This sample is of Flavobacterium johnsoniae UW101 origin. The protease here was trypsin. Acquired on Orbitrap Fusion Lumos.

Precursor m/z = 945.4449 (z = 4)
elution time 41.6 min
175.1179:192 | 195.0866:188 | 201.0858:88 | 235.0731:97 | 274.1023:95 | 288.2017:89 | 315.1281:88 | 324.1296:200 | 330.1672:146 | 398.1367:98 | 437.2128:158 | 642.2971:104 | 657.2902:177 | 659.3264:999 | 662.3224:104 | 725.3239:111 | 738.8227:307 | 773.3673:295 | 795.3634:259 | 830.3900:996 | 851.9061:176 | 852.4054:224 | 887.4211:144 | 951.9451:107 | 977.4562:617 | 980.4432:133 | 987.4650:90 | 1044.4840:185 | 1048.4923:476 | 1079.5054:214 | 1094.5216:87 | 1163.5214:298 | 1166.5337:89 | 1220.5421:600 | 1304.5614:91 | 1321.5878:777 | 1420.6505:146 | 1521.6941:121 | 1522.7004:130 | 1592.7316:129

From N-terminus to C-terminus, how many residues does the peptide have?
The peptide has 35 residues.

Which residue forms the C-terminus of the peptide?
The residue is arginine (R).

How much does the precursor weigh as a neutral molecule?
The neutral mass is 3777.750 Da, from (m/z − 1.00728) × 4.

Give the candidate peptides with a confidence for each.
GHEIKDANDVSM[Oxidation]YLLAEANVATVTGDAFGNPNC[Carbamidomethyl]IR
Match confidence: confident, 99%

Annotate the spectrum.
175.1179 [y1 +R], 288.2017 [y2 +I], 659.3264 [y5 +PNC[Carbamidomethyl]], 330.1672 [y5^2+], 773.3673 [y6 +N], 830.3900 [y7 +G], 977.4562 [y8 +F], 1048.4923 [y9 +A], 1163.5214 [y10 +D], 1220.5421 [y11 +G], 1321.5878 [y12 +T], 1420.6505 [y13 +V], 1521.6941 [y14 +T], 1592.7316 [y15 +A], 195.0866 [b2 +GH], 324.1296 [b3 +E], 437.2128 [b4 +I], 980.4432 [b9], 1079.5054 [b10 +V], 1166.5337 [b11 +S], 657.2902 [b12^2+ +M[Oxidation]], 738.8227 [b13^2+ +Y], 795.3634 [b14^2+ +L], 851.9061 [b15^2+ +L], 887.4211 [b16^2+ +A], 951.9451 [b17^2+ +E], 987.4650 [b18^2+ +A], 1044.4840 [b19^2+ +N], 642.2971 [y5-NH3], 1304.5614 [y12-NH3], 662.3224 [b6-H2O], 201.0858 [internal-AE], 235.0731 [internal-SM[Oxidation]], 274.1023 [internal-TGD], 315.1281 [internal-EAN], 398.1367 [internal-SM[Oxidation]Y], 852.4054 [b15^2+ 13C], 1522.7004 [y14 13C]

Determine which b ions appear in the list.
b2, b3, b4, b9, b10, b11, b12, b13, b14, b15, b16, b17, b18 and b19.

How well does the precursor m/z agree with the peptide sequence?
Theory gives m/z 945.4504; the error is then -5.9 ppm.

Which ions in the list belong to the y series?
y1, y2, y5, y6, y7, y8, y9, y10, y11, y12, y13, y14 and y15.

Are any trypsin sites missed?
Missed cleavages: 1; C-terminal to K5.